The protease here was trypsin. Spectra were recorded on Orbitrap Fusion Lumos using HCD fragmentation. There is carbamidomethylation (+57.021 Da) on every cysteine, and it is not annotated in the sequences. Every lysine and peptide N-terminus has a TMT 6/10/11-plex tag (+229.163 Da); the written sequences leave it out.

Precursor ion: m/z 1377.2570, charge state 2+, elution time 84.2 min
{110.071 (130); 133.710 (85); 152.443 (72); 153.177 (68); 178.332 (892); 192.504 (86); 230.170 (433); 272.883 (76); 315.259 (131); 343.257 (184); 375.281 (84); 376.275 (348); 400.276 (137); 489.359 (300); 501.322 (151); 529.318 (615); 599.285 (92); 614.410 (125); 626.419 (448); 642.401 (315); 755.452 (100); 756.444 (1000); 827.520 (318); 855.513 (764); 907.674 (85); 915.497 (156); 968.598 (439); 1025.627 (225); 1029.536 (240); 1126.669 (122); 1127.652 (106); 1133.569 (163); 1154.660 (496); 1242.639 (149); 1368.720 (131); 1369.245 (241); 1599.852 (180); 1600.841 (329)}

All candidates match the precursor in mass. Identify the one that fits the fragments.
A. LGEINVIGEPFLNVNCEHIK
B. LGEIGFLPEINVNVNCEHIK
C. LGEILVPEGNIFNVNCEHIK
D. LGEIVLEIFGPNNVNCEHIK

A, namely LGEINVIGEPFLNVNCEHIK. b and y ions with a match: 16 for A, 11 for B, 11 for C and 11 for D.

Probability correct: 99%
Fragment ions: y1 376.275, y2 489.359, y3 626.419, y5 915.497, y6 1029.536, y8 1242.639, y11 1599.852, b1 343.257, b2 400.276, b3 529.318, b4 642.401, b5 756.444, b6 855.513, b7 968.598, b8 1025.627, b9 1154.660, a1 315.259, a3 501.322, a4 614.410, a6 827.520, a9 1126.669, imm(H) 110.071, intact tag 230.170